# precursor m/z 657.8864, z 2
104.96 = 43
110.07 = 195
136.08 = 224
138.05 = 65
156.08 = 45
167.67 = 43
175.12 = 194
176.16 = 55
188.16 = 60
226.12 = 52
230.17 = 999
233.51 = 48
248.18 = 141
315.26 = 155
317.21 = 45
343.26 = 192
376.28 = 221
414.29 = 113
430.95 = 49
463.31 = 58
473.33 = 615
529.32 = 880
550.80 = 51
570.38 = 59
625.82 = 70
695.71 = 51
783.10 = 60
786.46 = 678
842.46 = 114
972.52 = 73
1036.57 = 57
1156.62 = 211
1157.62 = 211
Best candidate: (+229.16)-IADPSEPK(+229.16)
Probability: 0.98
PTMs: a TMT 6/10/11-plex tag on the N-terminus and a TMT 6/10/11-plex tag on K8; Calculated mass: 1313.7597 Da; Precursor mass error: -1.1 ppm; Backbone bonds with an ion: 5 of 7; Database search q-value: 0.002; Source protein: Regulator of telomere elongation helicase 1 (RTEL1, A0A8V0ZVY2); Location: 898-905; Species: Gallus gallus; Residues the ladder does not order: P4-E6
Marked peaks:
mz,ion
376.28,y(1) +K(+229.16)
473.33,y(2) +P
786.46,y(5) +PSE
972.52,y(7) +AD
343.26,b(1) +(+229.16)-I
414.29,b(2) +A
529.32,b(3) +D
842.46,b(6) +PSE
315.26,a(1)
230.17,tag ion

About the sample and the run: Sample source (organism): Gallus gallus. The sample: strain: specific-pathogen-free chicken; material: bursa of Fabricius; fraction: 5. Digest: trypsin. Acquired on Q Exactive Plus with HCD.